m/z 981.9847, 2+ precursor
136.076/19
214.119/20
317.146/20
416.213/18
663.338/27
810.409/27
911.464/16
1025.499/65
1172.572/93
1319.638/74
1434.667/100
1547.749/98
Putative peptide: TTGGVLDFFNTFSGGSLSR
Probability: 0.99
Modified residues: none
Chemical formula: C87H131N23O29
Theoretical neutral mass: 1961.9483 Da
Precursor mass error: +3.3 ppm
Cleavages seen: 9 of 18
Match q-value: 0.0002
Observed mass: 1961.955 Da
Annotation:
136.076/19 [none]
214.119/20 [internal GGV]
317.146/20 [b4]
416.213/18 [b5]
663.338/27 [y7]
810.409/27 [y8]
911.464/16 [y9]
1025.499/65 [y10]
1172.572/93 [y11]
1319.638/74 [y12]
1434.667/100 [y13]
1547.749/98 [y14]

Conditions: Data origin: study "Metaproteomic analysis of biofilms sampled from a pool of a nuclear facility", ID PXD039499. The sample: organism: biofilm bacterial community (Sphingomonas, Caulobacter, Acidovorax); material: biofilm scraped from pool wall; setting: storage pool for radioactive materials in a nuclear facility. The protease used was trypsin. Instrument used: Q Exactive HF.